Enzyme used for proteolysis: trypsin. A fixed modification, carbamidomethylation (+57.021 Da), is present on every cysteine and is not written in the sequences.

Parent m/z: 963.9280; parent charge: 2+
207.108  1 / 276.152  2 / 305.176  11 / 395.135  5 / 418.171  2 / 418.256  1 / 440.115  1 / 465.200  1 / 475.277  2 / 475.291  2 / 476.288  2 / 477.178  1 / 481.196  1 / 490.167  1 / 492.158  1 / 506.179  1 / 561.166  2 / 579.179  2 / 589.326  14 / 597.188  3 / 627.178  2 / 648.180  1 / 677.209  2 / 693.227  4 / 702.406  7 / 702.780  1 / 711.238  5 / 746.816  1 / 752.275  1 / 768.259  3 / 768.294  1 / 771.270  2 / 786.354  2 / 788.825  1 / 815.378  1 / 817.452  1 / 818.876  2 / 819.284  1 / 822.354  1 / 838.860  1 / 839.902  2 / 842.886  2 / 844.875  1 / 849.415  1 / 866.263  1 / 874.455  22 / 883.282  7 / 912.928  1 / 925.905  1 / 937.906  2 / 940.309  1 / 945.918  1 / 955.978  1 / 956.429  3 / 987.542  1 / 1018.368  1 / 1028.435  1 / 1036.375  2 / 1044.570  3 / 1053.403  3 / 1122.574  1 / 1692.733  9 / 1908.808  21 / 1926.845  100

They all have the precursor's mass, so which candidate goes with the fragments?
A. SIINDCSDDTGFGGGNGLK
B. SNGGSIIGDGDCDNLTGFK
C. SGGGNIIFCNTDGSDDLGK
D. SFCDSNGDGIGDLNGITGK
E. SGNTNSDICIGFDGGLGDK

Pick D, SFCDSNGDGIGDLNGITGK.

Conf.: 0.99
Interpreted peaks: 395.135 [b_3]; 475.291 [y_5]; 492.158 [b_4-H2O]; 579.179 [b_5-H2O]; 589.326 [y_6]; 597.188 [b_5]; 693.227 [b_6-H2O]; 702.406 [y_7]; 711.238 [b_6]; 768.259 [b_7]; 817.452 [y_8]; 866.263 [b_8-NH3]; 874.455 [y_9]; 883.282 [b_8]; 940.309 [b_9]; 987.542 [y_10]; 1036.375 [b_10-NH3]; 1044.570 [y_11]; 1053.403 [b_10]; 1692.733 [y_17]; 1926.845 [precursor]